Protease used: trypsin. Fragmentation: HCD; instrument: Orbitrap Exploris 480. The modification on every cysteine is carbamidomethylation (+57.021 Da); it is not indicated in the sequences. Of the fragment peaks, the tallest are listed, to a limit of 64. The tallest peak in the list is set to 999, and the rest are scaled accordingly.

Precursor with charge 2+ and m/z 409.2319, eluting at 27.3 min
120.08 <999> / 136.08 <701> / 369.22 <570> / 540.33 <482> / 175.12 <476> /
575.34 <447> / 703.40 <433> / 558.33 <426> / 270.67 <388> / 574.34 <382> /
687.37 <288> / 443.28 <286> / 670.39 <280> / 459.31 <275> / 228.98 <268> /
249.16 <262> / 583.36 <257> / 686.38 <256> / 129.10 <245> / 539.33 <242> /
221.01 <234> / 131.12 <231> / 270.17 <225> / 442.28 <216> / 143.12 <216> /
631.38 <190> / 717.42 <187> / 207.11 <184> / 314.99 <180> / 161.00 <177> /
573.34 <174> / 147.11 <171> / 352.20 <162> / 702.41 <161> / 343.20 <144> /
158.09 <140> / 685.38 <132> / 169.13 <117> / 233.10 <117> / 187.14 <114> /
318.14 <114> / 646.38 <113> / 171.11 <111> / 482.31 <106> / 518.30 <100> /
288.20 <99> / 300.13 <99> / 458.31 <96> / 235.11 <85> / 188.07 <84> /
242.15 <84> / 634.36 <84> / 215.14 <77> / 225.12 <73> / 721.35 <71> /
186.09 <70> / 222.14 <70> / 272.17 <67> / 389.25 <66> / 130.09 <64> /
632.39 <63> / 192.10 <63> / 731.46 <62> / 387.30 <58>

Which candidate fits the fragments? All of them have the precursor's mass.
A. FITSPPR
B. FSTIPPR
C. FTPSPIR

FSTIPPR, option B. b and y ions matched to peaks: 4 for A, 7 for B and 3 for C.

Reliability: 99%
Fragment matches: 120.08: Imm-F | 369.22: y3 | 175.12: y1 | 670.39: y6 | 583.36: y5 | 207.11: a2 | 352.20: y3-NH3 | 158.09: y1-NH3 | 318.14: b3-H2O | 482.31: y4 | 235.11: b2 | 272.17: y2